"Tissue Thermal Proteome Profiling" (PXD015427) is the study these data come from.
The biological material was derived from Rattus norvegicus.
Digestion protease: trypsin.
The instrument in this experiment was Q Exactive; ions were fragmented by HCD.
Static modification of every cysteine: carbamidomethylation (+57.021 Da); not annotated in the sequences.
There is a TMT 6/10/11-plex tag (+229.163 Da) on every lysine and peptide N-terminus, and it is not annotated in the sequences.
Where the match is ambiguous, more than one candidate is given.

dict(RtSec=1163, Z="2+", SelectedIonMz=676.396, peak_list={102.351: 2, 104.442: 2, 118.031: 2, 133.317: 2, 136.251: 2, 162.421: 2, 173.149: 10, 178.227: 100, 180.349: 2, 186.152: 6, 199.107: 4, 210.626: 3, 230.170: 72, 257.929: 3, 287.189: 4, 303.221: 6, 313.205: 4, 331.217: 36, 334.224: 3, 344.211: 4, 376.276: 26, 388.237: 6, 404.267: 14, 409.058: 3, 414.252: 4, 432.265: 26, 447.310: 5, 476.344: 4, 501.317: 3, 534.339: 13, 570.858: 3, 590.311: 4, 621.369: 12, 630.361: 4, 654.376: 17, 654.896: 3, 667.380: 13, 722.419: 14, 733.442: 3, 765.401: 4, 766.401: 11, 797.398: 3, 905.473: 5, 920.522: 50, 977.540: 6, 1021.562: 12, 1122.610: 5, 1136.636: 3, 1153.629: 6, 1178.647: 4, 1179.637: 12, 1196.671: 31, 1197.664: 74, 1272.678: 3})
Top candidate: TTPTTSSAK
ID confidence: firm
Molecular formula: C52[13C]8H104N12[15N]2O20
Calculated monoisotopic mass: 1350.7760 Da
Explained intensity: 47%
Observed mass: 1350.777 Da
Stretches of unproven order: P3-T4
Peak annotations:
y1	376.276
y2	447.310
y3	534.339
y4	621.369
y5	722.419
y7	920.522
y8	1021.562
b1	331.217
b2	432.265
b4	630.361
b7	905.473
b2-H2O	414.252
a1	303.221
a2	404.267
a3	501.317
prec-H2O 2+	667.380
intact tag	230.170